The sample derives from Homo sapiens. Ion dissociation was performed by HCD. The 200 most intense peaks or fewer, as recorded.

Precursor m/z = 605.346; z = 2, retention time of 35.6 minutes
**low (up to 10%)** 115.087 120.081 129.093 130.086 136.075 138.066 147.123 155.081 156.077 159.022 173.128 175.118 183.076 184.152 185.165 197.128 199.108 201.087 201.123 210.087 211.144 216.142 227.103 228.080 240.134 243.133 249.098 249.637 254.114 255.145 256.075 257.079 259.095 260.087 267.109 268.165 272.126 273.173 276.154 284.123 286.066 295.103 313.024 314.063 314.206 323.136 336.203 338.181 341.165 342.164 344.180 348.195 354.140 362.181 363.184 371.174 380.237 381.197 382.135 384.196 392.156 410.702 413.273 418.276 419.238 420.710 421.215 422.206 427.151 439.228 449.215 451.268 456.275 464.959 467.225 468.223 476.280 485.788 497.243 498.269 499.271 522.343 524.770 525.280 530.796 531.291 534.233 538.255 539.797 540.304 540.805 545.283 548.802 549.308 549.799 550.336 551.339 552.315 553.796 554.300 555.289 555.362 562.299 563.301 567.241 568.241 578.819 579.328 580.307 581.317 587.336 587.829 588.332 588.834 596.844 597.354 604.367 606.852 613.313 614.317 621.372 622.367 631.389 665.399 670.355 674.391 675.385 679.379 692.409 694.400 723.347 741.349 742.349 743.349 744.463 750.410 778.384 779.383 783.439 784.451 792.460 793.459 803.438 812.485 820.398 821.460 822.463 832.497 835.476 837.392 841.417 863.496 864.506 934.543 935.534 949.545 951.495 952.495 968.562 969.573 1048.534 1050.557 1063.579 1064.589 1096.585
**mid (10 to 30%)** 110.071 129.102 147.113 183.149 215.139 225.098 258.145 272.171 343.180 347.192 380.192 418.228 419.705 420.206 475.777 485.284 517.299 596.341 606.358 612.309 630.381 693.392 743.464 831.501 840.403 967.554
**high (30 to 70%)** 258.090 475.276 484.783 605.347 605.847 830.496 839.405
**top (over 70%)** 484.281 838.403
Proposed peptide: LEHSLLVAAEK 0.99
Modified residues: none
Monoisotopic mass: 1208.6765 Da
Share of listed intensity explained: 58%
Protein's organism: Homo sapiens
Labelled peaks: y1 147.113, y2 276.154, y3 347.192, y4 418.228, y5 517.299, y6 630.381, y7 743.464, y8 830.496, y9 967.554, y9++ 484.281, y10++ 548.802, b2 243.133, b3 380.192, b4 467.225, b5 580.307, b6 693.392, b7 792.460, b8 863.496, b10 1063.579, y1-H2O 129.102, y1-NH3 130.086, y2-H2O 258.145, y8-H2O 812.485, y9-H2O 949.545, y9-H2O++ 475.276, y10-H2O++ 539.797, b3-H2O 362.181, b4-H2O 449.215, b5-H2O 562.299, b6-H2O 675.385, a2 215.139, a4 439.228, a5 552.315, a6 665.399, p-H2O++ 596.341, p++ 605.347, int. SL-CO 173.128, int. AE-H2O 183.076, int. AE 201.087, int. SL 201.123, int. HS 225.098, int. EH-H2O 249.098, int. AAE-H2O 254.114, int. EH 267.109, int. AAE 272.126, int. SLL 314.206, int. HSL 338.181, int. EHS 354.140, int. SLLV 413.273, int. HSLL 451.268, Imm-H 110.071, a2 isotope 216.142, y3 isotope 348.195, b3-H2O isotope 363.184, b3 isotope 381.197, y9-H2O++ isotope 475.777, y9-H2O++ 2nd isotope 476.280, y9++ isotope 484.783, y9++ 2nd isotope 485.284, y9++ 3rd isotope 485.788, y10++ isotope 549.308, b5-H2O isotope 563.301, p-H2O++ isotope 596.844, p++ isotope 605.847, y6 isotope 631.389, b6 isotope 694.400, y7 isotope 744.463, b7 isotope 793.459, y8 isotope 831.501, y8 2nd isotope 832.497, b8 isotope 864.506, y9 isotope 968.562, y9 2nd isotope 969.573, b10 isotope 1064.589